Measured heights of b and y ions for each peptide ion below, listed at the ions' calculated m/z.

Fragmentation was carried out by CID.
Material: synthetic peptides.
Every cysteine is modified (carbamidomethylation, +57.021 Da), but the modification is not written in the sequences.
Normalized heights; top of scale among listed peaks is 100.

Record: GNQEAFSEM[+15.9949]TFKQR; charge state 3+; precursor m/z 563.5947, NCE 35
172.0717 4 b2
175.1190 3 y1
216.1399 1 y3++
289.6741 1 y4++
300.1302 5 b3
303.1775 1 y2
340.1979 2 y5++
429.1729 11 b4
431.2725 2 y3
478.2369 12 y7++
500.2100 25 b5
521.7529 42 y8++
578.3409 2 y4
595.2872 66 y9++
630.8057 100 y10++
647.2784 4 b6
679.3886 2 y5
693.8033 1 b12++
695.3270 73 y11++
734.3104 1 b7
757.8326 2 b13++
759.3563 60 y12++
816.3777 2 y13++
826.4240 1 y6
863.3530 1 b8
955.4666 1 y7
1010.3884 1 b9
1042.4987 1 y8
1258.5045 1 b11
1260.6041 1 y10

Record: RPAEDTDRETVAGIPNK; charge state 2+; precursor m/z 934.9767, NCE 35
325.1983 1 b3
358.2085 9 y3
400.2372 4 y8++
454.2408 100 b4
471.2254 4 b8++
471.2926 4 y4
528.3140 10 y5
569.2678 43 b5
586.2706 5 b10++
599.3511 10 y6
600.3226 5 y11++
670.3155 4 b6
671.3233 4 b12++
698.4196 2 y7
708.3599 4 y13++
756.3761 31 b14++
785.3424 75 b7
799.4672 9 y8
808.3997 2 y15++
928.5098 3 y9
941.4435 2 b8
1070.4861 4 b9
1084.6110 68 y10
1199.6378 3 y11
1270.6022 1 b11
1300.6855 38 y12
1398.6608 4 b13
1415.7125 5 y13
1511.7449 2 b14
1544.7551 3 y14
1615.7922 18 y15
1712.8450 3 y16

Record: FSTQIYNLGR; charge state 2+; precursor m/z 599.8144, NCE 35
175.1190 1 y1
232.1404 8 y2
235.1077 4 b2
336.1554 1 b3
345.2245 8 y3
368.2110 1 y6++
459.2674 23 y4
464.2140 8 b4
482.7642 38 y8++
526.2802 3 y9++
577.2980 28 b5
622.3307 100 y5
735.4148 54 y6
740.3614 9 b6
854.4043 4 b7
863.4734 22 y7
964.5211 15 y8
967.4883 6 b8
1024.5098 2 b9
1051.5531 3 y9

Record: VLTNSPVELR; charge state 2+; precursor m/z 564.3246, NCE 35
175.1190 2 y1
213.1598 20 b2
288.2030 13 y2
307.1870 1 y5++
314.2074 10 b3
350.7030 2 y6++
407.7245 1 y7++
417.2456 8 y3
428.2504 7 b4
458.2484 42 y8++
514.7904 27 y9++
515.2824 27 b5
516.3140 5 y4
612.3351 1 b6
613.3668 68 y5
700.3988 35 y6
711.4036 2 b7
814.4418 32 y7
840.4462 4 b8
915.4894 100 y8
953.5302 3 b9
1028.5735 1 y9

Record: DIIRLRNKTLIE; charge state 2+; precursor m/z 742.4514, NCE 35
229.1183 2 b2
261.1445 2 y2
342.2024 1 b3
359.2107 1 y6++
374.2286 1 y3
384.2480 1 b6++
437.2613 1 y7++
441.2694 2 b7++
475.2762 2 y4
493.8033 1 y8++
498.3035 7 b4
505.3169 9 b8++
555.8408 3 b9++
571.8538 7 y9++
603.3712 16 y5
611.3875 16 b5
612.3828 20 b10++
628.3959 9 y10++
668.9248 51 b11++
684.9379 100 y11++
717.4141 5 y6
767.4886 6 b6
873.5153 3 y7
881.5316 6 b7
986.5993 9 y8
1009.6265 1 b8
1110.6742 1 b9
1142.7004 2 y9
1223.7583 1 b10
1255.7844 1 y10
1336.8423 1 b11

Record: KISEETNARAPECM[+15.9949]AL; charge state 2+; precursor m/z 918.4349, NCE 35
329.2183 1 b3
350.1744 3 y3
437.2193 1 b8++
458.2609 8 b4
482.2230 1 y8++
510.2051 16 y4
515.2698 1 b9++
517.7415 1 y9++
587.3035 12 b5
599.3148 1 b11++
625.2868 1 y11++
639.2477 2 y5
663.8361 6 b12++
688.3512 9 b6
689.8081 3 y12++
736.3004 73 y6
743.8514 25 b13++
754.3294 2 y13++
797.8455 10 y14++
802.3941 11 b7
807.3375 54 y7
817.3691 47 b14++
852.8876 100 b15++
854.3875 21 y15++
873.4312 27 b8
963.4387 39 y8
1029.5323 63 b9
1034.4757 26 y9
1100.5695 89 b10
1148.5187 23 y10
1197.6222 5 b11
1249.5664 37 y11
1326.6648 38 b12
1378.6090 21 y12
1486.6954 3 b13
1507.6516 10 y13
1594.6836 32 y14
1707.7677 5 y15

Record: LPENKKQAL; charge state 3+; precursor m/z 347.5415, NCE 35
132.1019 1 y1
203.1390 1 y2
211.1441 1 b2
230.1499 1 y4++
291.6659 1 b5++
294.1974 1 y5++
331.1976 1 y3
340.1867 1 b3
351.2189 1 y6++
355.7134 1 b6++
415.7402 4 y7++
419.7427 1 b7++
454.2296 1 b4
455.2613 3 b8++
459.2926 1 y4
464.2665 100 y8++
582.3246 1 b5
587.3875 1 y5
701.4304 1 y6
710.4196 1 b6

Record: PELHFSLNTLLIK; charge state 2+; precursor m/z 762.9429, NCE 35
227.1026 8 b2
260.1969 7 y2
340.1867 13 b3
351.2314 1 y6++
356.1767 1 b6++
373.2809 8 y3
451.2895 1 y8++
477.2456 25 b4
486.3650 6 y4
520.2640 7 b9++
524.8237 1 y9++
576.8060 13 b10++
587.4127 9 y5
593.3531 26 y10++
624.3140 62 b5
633.3481 23 b11++
649.8952 84 y11++
689.8901 4 b12++
701.4556 14 y6
711.3461 11 b6
714.4165 8 y12++
814.5397 16 y7
824.4301 9 b7
901.5717 81 y8
938.4730 5 b8
1039.5208 12 b9
1048.6401 100 y9
1152.6047 19 b10
1185.6990 37 y10
1265.6888 27 b11
1298.7831 8 y11
1378.7729 15 b12
1427.8257 1 y12

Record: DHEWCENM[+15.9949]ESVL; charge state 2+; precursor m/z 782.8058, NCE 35
231.1703 1 y2
253.0931 1 b2
318.2024 1 y3
382.1357 1 b3
429.1478 1 b6++
447.2449 2 y4
486.1693 1 b7++
559.6870 3 b8++
568.2150 6 b4
594.2803 3 y5
624.2083 15 b9++
667.7242 17 b10++
708.3232 100 y6
717.2585 73 b11++
725.2923 5 y11++
728.2457 8 b5
837.3658 2 y7
857.2883 9 b6
971.3312 4 b7
997.3965 4 y8
1118.3666 5 b8
1183.4758 1 y9
1247.4092 8 b9
1312.5184 1 y10
1334.4413 8 b10
1433.5096 1 b11